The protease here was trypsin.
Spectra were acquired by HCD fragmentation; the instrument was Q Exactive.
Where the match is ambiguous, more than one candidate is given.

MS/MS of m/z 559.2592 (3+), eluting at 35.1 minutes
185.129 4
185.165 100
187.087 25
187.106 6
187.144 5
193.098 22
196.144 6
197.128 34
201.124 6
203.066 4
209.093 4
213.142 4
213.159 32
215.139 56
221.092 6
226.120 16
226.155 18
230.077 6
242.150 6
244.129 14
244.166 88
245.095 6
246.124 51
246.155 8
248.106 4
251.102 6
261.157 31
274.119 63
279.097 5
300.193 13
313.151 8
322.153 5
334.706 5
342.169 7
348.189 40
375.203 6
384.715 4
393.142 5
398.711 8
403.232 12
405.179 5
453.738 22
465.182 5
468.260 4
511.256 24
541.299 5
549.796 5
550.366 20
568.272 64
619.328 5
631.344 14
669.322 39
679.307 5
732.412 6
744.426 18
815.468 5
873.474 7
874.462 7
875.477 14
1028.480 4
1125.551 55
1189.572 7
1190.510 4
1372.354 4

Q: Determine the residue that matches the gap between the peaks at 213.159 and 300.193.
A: The two peaks differ by 87.034; this matches serine (S), residue mass 87.032.

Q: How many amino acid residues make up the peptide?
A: The peptide has 14 residues.

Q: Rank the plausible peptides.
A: LVSWYDNETGYSNK (0.99)

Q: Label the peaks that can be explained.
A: a2 (185.17), b2 (213.16), y2-NH3 (244.13), y2 (261.16), b3 (300.19), y3 (348.19), int(YDN) (393.14), b4-H2O (468.26), y4 (511.26), y5 (568.27), y6 (669.32), y10 (1190.51)

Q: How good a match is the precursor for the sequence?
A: Referenced to the computed m/z of 559.2581, the error is +1.9 ppm.

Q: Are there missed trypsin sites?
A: None present.

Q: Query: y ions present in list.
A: y2, y3, y4, y5, y6 and y10.